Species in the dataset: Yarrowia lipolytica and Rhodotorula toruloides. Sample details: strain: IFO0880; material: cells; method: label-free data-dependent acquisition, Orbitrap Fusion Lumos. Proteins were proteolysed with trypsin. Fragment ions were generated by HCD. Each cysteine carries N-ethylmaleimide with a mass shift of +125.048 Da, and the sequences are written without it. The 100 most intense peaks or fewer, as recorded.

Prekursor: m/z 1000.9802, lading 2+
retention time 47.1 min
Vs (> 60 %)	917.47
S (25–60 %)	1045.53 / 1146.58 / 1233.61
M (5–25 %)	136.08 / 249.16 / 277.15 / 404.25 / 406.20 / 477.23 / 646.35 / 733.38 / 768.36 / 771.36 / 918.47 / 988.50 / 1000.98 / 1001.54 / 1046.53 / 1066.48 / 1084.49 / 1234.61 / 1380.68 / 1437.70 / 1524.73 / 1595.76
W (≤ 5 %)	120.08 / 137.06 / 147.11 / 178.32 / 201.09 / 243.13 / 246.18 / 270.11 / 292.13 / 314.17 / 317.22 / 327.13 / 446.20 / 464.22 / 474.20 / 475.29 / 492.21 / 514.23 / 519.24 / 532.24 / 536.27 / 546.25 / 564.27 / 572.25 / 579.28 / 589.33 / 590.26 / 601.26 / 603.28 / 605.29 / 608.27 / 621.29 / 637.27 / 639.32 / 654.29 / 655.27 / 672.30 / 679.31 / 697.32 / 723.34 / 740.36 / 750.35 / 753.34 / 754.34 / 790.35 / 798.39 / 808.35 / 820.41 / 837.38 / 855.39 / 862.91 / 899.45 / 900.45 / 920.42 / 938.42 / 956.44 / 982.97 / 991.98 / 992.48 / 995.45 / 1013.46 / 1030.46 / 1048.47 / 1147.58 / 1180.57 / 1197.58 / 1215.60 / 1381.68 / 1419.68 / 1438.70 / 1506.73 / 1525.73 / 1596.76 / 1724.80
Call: YLEASGFSTGAPSSGNASAVK (0.99)
Modifications: none
Chemical formula: C86H133N23O32
Calculated monoisotopic mass: 1999.9487 Da
Share of listed intensity explained: 86%
Bond coverage: 19 of 20
Source protein: Proteophosphoglycan ppg4 (FGENESH: predicted gene_9.152, A0A0K3CKI1)
Protein positions: 584-604
Taxon: Rhodotorula toruloides
Observed mass: 1999.946 Da
Labelled peaks:
immonium F 120.08
immonium Y 136.08
y1 147.11
int. EA 201.09
int. LE 243.13
y2 246.18
a2 249.16
b2 277.15
int. SGF 292.13
int. LEA 314.17
y3 317.22
y4 404.25
b3 406.20
y5 475.29
b4 477.23
int. PSSGNA 514.23
a5 536.27
b5-H2O 546.25
b5 564.27
y6 589.33
b6-H2O 603.28
b6 621.29
y7 646.35
y8 733.38
a7 740.36
b7-H2O 750.35
b7 768.36
y18²⁺ 798.39
y9 820.41
b8-H2O 837.38
b8 855.39
y19²⁺ 862.91
y10-H2O 899.45
y10 917.47
y10 M+1 918.47
b9-H2O 938.42
b9 956.44
y11 988.50
precursor-H2O²⁺ 991.98
precursor-H2O²⁺ M+1 992.48
b10-H2O 995.45
precursor²⁺ 1000.98
b10 1013.46
y12 1045.53
y12 M+1 1046.53
b11-H2O 1066.48
b11 1084.49
y13 1146.58
y13 M+1 1147.58
y14-H2O 1215.60
y14 1233.61
y14 M+1 1234.61
y15 1380.68
y15 M+1 1381.68
y16-H2O 1419.68
y16 1437.70
y16 M+1 1438.70
y17-H2O 1506.73
y17 1524.73
y17 M+1 1525.73
y18 1595.76
y18 M+1 1596.76
y19 1724.80